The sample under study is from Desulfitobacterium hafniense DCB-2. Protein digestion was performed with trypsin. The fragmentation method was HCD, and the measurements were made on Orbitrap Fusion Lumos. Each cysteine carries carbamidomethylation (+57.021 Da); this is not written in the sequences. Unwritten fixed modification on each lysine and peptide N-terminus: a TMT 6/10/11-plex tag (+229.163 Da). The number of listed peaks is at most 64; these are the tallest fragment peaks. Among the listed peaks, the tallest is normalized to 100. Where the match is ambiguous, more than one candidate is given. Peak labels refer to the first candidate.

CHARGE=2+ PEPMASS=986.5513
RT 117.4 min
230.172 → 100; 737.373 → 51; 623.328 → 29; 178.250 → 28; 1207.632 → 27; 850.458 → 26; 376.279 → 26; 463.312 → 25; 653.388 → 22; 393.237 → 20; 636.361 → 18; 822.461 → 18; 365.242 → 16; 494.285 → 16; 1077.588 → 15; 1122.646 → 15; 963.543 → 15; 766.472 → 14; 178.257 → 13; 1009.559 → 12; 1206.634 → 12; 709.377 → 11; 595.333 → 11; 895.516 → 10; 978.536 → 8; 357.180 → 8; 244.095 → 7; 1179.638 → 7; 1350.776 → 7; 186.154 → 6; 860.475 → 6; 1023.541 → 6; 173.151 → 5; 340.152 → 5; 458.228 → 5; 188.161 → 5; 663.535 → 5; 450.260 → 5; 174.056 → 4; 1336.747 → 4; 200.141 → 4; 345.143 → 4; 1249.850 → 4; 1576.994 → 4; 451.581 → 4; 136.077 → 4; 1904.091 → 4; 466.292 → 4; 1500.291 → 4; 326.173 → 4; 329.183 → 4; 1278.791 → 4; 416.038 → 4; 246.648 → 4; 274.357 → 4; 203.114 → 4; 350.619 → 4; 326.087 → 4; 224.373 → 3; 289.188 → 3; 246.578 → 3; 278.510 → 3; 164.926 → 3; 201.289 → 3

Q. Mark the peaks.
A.
136.077,immonium Y
230.172,intact tag
244.095,EN internal
345.143,TEN internal
357.180,ENI internal
365.242,a1
376.279,y1
393.237,b1
458.228,TENI internal
463.312,y2
466.292,a2
494.285,b2
595.333,a3
623.328,b3
636.361,y3-NH3
653.388,y3
709.377,a4
737.373,b4
766.472,y4
822.461,a5
850.458,b5
895.516,y5
963.543,b6
1009.559,y6
1077.588,b7
1122.646,y7
1206.634,b8

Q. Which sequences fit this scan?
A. YTENILNEIW(kyn)SK
Match confidence: fairly confident, 90%
Other contenders: none in contention

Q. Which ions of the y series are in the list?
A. y1, y2, y3, y4, y5, y6 and y7.

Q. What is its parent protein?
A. 2-dehydropantoate 2-reductase (Dhaf_0294, B8G0U3), residues 175 to 186.

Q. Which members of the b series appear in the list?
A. b1, b2, b3, b4, b5, b6, b7 and b8.